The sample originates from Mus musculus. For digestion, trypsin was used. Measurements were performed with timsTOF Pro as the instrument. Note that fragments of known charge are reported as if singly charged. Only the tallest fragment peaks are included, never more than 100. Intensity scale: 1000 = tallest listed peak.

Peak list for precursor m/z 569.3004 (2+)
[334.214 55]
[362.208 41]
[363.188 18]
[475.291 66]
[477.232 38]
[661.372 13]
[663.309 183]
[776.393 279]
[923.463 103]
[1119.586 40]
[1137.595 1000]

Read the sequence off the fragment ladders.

Neutral mass 1136.586 Da (precursor m/z 569.3004, 2+).

Start at 19.018 (water plus a proton) and follow the y series from the C-terminus:
y ion 363.188: +344.170 = a gap, not read here
y ion 477.232: +114.044 = N
y ion 663.309: +186.077 = W
y ion 776.393: +113.084 = L/I
y ion 923.463: +147.070 = F
Between the last y ion and the whole peptide (MH+): 214.13 = a gap that could be L/I + T

From the N-terminus, the b series, with one proton (1.007) as its origin:
b ion 362.208: +361.201 = a gap, not read here
b ion 475.291: +113.083 = L/I
b ion 661.372: +186.081 = W

Together the steps give [214.13 Da]FLWN[344.170 Da], with each open stretch written as its mass. L stands for leucine or isoleucine, which have the same mass.

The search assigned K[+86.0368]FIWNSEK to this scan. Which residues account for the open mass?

K[+86.0368] accounts for the 214.13 gap (calc. 214.132).
SEK accounts for the 344.170 gap (calc. 344.170).
The whole peptide comes to 1136.587 Da, against 1136.586 measured.

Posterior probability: 90%
Explained peaks:
334.214	a2+
362.208	b2+
363.188	y3+
475.291	b3+
477.232	y4+
661.372	b4+
663.309	y5+
776.393	y6+
923.463	y7+
1137.595	precursor+